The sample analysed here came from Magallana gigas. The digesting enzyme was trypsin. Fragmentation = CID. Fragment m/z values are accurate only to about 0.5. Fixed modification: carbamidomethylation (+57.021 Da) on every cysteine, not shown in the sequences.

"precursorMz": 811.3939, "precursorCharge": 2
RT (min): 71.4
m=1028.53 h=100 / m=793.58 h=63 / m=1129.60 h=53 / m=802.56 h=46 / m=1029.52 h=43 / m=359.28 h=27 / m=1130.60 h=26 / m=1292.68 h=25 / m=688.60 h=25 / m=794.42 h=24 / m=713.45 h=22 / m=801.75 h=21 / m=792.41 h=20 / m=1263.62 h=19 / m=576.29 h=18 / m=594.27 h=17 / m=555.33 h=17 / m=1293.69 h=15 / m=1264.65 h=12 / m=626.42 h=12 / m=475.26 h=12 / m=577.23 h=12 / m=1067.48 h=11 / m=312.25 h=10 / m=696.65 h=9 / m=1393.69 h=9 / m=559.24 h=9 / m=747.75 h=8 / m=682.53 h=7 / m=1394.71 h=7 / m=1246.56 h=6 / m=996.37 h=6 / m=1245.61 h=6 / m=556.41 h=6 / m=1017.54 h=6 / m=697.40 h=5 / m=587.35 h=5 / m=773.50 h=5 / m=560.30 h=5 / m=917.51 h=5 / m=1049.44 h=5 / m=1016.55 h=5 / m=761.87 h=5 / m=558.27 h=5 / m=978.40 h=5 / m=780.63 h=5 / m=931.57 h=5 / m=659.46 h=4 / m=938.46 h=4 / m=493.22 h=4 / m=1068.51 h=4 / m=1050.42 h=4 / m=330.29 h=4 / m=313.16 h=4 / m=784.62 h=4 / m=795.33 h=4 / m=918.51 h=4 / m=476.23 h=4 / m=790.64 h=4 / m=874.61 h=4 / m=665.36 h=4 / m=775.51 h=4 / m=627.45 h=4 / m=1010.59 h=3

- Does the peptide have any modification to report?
  No.

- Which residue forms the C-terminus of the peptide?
  Lysine, i.e. K.

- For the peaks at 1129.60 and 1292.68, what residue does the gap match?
  Delta = 163.08; match: tyrosine (Y) (residue mass 163.06).

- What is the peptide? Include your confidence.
  NNTYTPGTFAPVPDK
ID confidence: secure, 99%

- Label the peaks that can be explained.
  {"b3-H2O": 312.25, "b3": 330.29, "y3": 359.28, "b4-H2O": 475.26, "b4": 493.22, "y5": 555.33, "y5 iso1": 556.41, "b5-H2O": 576.29, "b5": 594.27, "y6": 626.42, "y6 iso1": 627.45, "y13-H2O++": 688.60, "y7": 773.50, "prec-H2O++": 802.56, "y8": 874.61, "y9": 931.57, "b9-H2O": 978.40, "b9": 996.37, "y10-H2O": 1010.59, "y10": 1028.53, "y10 iso1": 1029.52, "b10-H2O": 1049.44, "b10": 1067.48, "b10 iso1": 1068.51, "y11": 1129.60, "y11 iso1": 1130.60, "b12-H2O": 1245.61, "b12-NH3": 1246.56, "b12": 1263.62, "b12 iso1": 1264.65, "y12": 1292.68, "y12 iso1": 1293.69, "y13": 1393.69, "y13 iso1": 1394.71}